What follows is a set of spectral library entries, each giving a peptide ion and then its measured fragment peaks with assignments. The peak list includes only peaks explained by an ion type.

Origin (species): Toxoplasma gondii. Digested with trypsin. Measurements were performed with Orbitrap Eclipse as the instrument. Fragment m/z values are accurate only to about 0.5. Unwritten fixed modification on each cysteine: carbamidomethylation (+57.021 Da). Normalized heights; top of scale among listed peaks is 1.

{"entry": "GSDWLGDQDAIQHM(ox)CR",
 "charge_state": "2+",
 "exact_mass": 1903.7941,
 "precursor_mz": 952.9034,
 "mz": [159.10,175.16,242.15,418.22,446.24,482.29,531.36,559.33,619.34,731.44,747.45,931.50,1346.68],
 "height": [1.00,0.19,0.20,0.72,0.32,0.19,0.23,0.18,0.33,0.26,0.31,0.20,0.20],
 "annotation": ["imm. W","y1","b3-H2O","a4","b4","y3","a5","b5","y4","b7","y5","y7","y11"]}
Assignment confidence: 0.99

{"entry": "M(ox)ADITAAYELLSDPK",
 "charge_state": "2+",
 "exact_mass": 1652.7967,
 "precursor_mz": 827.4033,
 "mz": [120.10,129.12,136.05,191.04,219.04,244.16,334.18,447.23,530.30,818.25,964.56,1035.63,1106.70,1107.74,1207.81,1208.84,1435.90],
 "height": [0.35,0.31,0.42,0.40,0.75,0.63,0.59,0.32,0.31,0.86,0.57,0.42,0.45,0.38,1.00,0.40,0.30],
 "annotation": ["a1","y1-H2O","imm. Y","a2","b2","y2","b3","b4","b5-H2O","precursor-H2O++","y8","y9","y10","y10 iso1","y11","y11 iso1","y13"]}
Assignment confidence: 0.99